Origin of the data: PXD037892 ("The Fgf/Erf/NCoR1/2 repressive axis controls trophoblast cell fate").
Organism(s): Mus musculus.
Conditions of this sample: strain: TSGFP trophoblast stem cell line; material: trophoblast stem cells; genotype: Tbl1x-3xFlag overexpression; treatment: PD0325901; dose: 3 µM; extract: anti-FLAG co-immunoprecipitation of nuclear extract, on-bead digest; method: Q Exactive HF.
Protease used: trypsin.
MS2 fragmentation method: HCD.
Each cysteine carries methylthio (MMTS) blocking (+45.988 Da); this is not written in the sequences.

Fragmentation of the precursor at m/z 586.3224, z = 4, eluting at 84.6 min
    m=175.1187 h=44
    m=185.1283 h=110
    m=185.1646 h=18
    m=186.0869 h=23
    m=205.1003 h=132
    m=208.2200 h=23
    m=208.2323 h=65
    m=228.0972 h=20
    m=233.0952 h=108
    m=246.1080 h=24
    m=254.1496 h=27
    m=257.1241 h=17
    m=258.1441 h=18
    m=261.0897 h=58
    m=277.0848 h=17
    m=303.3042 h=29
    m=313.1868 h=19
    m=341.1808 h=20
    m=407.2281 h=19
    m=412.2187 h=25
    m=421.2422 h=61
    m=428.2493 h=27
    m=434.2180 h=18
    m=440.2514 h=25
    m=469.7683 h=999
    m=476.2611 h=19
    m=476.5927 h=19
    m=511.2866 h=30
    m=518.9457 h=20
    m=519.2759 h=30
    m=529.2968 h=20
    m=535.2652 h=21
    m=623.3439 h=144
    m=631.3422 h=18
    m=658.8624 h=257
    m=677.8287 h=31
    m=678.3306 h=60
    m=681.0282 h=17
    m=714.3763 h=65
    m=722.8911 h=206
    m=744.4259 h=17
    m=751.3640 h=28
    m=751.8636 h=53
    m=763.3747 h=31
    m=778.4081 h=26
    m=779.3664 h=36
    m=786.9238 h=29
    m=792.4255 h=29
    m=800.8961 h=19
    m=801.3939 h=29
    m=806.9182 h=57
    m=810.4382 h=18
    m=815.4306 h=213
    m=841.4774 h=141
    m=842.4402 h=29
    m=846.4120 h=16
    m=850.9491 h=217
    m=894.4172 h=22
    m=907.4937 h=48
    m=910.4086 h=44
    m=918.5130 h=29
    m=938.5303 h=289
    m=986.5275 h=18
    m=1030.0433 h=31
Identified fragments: 658.8624 = y_12++, 850.9491 = y_16++, 815.4306 = y_15++, 722.8911 = y_13++, 623.3439 = y_11++, 185.1283 = b_2+, 714.3763 = y_13-NH3++, 806.9182 = y_15-NH3++, 907.4937 = y_17++, 175.1187 = y_1+, 1030.0433 = y_20++, 511.2866 = b_6-H2O+, 842.4402 = y_16-NH3++, 918.5130 = y_8+, 786.9238 = y_14++, 428.2493 = b_5+, 778.4081 = y_14-NH3++, 246.1080 = internal SGT, 228.0972 = internal SGT-H2O, 529.2968 = b_6+, 986.5275 = y_19++, 258.1441 = internal AVS, 257.1241 = internal AGQ
Call: LAVSGTLAGQQAGNRPGPLEHLR
Assignment confidence: 99%
Runners-up: none
Modified residues: none
Explained intensity: 38%
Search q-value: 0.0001
Protein: AT-rich interactive domain-containing protein 3B (Arid3b, Q9Z1N7)
Protein positions: 409-431
Likely co-fragmented peptide: TMPPINLQEK/2 at m/z 585.81, with 233.0952 = b_2+, 631.3422 = y_5+, 744.4259 = y_6+, 841.4774 = y_7+, 938.5303 = y_8+